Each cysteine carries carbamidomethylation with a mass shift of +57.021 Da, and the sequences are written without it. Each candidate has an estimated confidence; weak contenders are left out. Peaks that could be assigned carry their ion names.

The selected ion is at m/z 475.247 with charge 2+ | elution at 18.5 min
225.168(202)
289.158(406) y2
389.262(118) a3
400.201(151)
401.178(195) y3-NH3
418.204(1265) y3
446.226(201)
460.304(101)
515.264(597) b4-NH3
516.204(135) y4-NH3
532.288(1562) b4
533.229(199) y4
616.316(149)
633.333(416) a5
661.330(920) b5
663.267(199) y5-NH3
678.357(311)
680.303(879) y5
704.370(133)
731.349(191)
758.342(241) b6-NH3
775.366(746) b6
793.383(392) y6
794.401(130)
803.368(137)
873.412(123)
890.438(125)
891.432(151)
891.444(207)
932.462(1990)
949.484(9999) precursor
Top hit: RLFDENR, 0.99
Mods: none; Molecular formula: C40H64N14O13; Intensity explained: 81%; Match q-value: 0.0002

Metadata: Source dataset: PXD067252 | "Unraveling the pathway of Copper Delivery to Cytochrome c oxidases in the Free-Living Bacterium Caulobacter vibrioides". The sample under study is from Caulobacter vibrioides NA1000. Sample conditions: strain: NA1000; material: whole cells. Cleavage enzyme: trypsin. Instrument | timsTOF Pro.